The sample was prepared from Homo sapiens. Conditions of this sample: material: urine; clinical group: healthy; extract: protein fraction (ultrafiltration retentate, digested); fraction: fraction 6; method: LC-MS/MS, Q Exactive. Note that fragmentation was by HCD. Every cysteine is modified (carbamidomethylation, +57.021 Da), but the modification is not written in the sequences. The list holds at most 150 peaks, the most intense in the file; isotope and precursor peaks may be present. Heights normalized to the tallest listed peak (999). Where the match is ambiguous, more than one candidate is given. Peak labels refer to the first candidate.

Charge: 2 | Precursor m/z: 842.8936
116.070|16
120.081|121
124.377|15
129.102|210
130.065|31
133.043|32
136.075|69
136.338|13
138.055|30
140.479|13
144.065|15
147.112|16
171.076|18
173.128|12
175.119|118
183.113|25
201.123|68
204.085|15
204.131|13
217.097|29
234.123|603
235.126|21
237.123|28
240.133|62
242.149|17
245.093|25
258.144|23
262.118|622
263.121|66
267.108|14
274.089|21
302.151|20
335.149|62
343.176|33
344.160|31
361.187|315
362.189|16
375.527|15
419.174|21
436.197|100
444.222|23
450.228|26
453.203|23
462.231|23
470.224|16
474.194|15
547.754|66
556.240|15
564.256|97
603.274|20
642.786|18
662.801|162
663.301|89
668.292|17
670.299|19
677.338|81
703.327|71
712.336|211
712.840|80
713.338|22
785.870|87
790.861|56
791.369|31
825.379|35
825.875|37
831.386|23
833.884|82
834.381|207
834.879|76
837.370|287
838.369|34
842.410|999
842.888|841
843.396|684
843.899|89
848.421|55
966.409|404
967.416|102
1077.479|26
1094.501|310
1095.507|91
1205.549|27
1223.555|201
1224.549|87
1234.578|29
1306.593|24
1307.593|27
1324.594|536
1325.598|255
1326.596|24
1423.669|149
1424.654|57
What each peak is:
Imm-F 120.081
Imm-C(cam) 133.043
int VT-CO 173.128
y1 175.119
int VT-H2O 183.113
int VT 201.123
a2 234.123
a2 13C 235.126
int EK-H2O 240.133
int LQ 242.149
b2-NH3 245.093
int EK 258.144
b2 262.118
b2 13C 263.121
y2 335.149
b3-H2O 343.176
b3-NH3 344.160
b3 361.187
b3 13C 362.189
y3-NH3 419.174
y3 436.197
b4-H2O 444.222
b4 462.231
y8(2+) 547.754
y4 564.256
y9-H2O(2+) 603.274
y10(2+) 662.801
y10(2+) 13C 663.301
y5 677.338
y11-H2O(2+) 703.327
y11(2+) 712.336
y11(2+) 13C 712.840
y11(2+) 13C2 713.338
y12(2+) 785.870
b7-NH3 831.386
p-H2O(2+) 833.884
p-NH3(2+) 834.381
p-NH3(2+) 13C 834.879
y6 837.370
y6 13C 838.369
p(2+) 842.888
p(2+) 13C 843.396
p(2+) 13C2 843.899
b7 848.421
y7 966.409
y7 13C 967.416
y8-NH3 1077.479
y8 1094.501
y8 13C 1095.507
y9-H2O 1205.549
y9 1223.555
y9 13C 1224.549
y10-H2O 1306.593
y10-H2O 13C 1307.593
y10 1324.594
y10 13C 1325.598
y10 13C2 1326.596
y11 1423.669
Call: NFVTEKECLQTCR, confident, 99%
PTMs: only the fixed ones; Calculated monoisotopic mass: 1683.7709 Da; Precursor mass error: +1.1 ppm; Protein match: Protein AMBP (AMBP, P02760); Species: Homo sapiens; Precursor neutral mass: 1683.773 Da; Order not fixed by the main ion series: none